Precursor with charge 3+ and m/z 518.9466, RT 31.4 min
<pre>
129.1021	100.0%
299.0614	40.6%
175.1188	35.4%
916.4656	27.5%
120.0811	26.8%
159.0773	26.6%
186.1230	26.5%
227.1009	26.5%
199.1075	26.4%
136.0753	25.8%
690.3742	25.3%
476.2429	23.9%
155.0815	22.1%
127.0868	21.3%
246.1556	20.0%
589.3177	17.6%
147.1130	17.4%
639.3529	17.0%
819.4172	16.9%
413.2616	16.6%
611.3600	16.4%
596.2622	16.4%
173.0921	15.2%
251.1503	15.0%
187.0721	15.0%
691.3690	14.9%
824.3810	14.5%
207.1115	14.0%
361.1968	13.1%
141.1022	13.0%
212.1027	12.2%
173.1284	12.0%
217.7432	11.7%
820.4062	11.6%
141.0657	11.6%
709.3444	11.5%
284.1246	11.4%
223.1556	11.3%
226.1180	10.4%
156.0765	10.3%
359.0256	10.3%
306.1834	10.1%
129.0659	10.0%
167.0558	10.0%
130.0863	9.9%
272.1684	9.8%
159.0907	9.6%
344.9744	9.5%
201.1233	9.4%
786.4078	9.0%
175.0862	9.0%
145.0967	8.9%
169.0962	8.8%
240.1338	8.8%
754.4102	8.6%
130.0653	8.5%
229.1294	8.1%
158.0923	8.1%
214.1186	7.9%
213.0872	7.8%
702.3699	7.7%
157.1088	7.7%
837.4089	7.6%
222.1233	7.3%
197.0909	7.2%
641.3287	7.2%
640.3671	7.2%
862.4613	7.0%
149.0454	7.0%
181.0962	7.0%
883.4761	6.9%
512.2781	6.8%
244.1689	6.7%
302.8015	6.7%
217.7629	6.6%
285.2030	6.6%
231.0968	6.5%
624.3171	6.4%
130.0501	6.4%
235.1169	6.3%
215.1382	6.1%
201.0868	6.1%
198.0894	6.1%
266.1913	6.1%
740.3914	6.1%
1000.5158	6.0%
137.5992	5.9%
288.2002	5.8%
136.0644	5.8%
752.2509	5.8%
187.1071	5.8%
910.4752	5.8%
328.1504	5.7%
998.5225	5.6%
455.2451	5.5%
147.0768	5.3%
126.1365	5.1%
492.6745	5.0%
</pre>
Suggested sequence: RKQPEPETLTEAR
Probability correct: 0.99
Modifications: none
Chemical formula: C65H111N21O23
Calculated mass: 1553.8162 Da
Intensity explained: 18%
Cleavages seen: 8 of 12
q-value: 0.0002
Assignments:
y1 +R: 175.12
y2 +A: 246.16
y4 +TE: 476.24
y6 +TL: 690.37
y7 +E: 819.42
y8 +P: 916.47
b2 +RK: 285.20
b3 +Q: 413.26
b5 +PE: 639.35
y1-18: 157.11
y1-17: 158.09
y2-17: 229.13
a5: 611.36

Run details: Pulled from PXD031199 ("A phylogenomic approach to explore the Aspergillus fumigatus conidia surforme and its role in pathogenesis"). Experimental condition: material: conidial surface peptides (trypsin shaving); medium: potato dextrose agar. Cleavage enzyme: trypsin. Analysis was carried out on Q Exactive HF.